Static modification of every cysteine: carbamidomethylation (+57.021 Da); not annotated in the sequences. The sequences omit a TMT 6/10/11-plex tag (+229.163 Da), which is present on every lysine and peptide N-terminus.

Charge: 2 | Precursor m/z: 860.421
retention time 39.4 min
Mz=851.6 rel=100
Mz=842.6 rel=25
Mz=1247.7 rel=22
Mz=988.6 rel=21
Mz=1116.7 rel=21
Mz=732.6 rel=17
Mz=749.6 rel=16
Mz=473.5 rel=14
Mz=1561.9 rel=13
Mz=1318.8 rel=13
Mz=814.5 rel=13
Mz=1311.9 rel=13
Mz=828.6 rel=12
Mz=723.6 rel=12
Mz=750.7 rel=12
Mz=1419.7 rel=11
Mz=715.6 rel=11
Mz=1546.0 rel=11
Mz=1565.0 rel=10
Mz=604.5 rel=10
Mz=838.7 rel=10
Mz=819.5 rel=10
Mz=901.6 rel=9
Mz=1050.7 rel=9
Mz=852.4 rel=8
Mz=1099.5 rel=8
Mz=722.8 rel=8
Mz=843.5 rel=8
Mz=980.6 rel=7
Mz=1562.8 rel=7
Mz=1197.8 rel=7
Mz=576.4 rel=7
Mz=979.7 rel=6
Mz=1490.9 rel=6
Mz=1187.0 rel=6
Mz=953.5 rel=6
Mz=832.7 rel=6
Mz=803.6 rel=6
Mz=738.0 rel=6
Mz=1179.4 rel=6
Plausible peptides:
#1 ATAMQSSGSFNYAR [0.99]
Modified residues: only the fixed ones
Molecular formula: C70[13C]4H115N20[15N]O24S
Calculated mass: 1718.8249 Da
Share of listed intensity explained: 61%
Bonds covered: 11 of 13
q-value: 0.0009
Protein: Palladin (Palld, Q9ET54)
Species: Mus musculus
Stretches of unproven order: G8-S9, Y12-A13
Assignments:
* 473.5 = b_3
* 576.4 = a_4
* 604.5 = b_4
* 715.6 = b_5-NH3
* 732.6 = b_5
* 814.5 = y_7
* 819.5 = b_6
* 851.6 = prec-H2O²⁺
* 901.6 = y_8
* 988.6 = y_9
* 1050.7 = b_9
* 1116.7 = y_10
* 1197.8 = b_10
* 1247.7 = y_11
* 1311.9 = b_11
* 1318.8 = y_12
* 1419.7 = y_13
* 1546.0 = b_13

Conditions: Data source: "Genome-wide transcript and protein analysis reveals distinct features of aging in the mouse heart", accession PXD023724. The material is from Mus musculus. Recorded for this sample: strain: Diversity Outbred; material: heart; mixed in run: 10 mice of ages 6, 12 and 18 months, both sexes. Proteolysis: trypsin. Spectra were acquired by CID fragmentation; the instrument was Orbitrap Fusion. The fragment scans are low resolution (about ±0.5 m/z).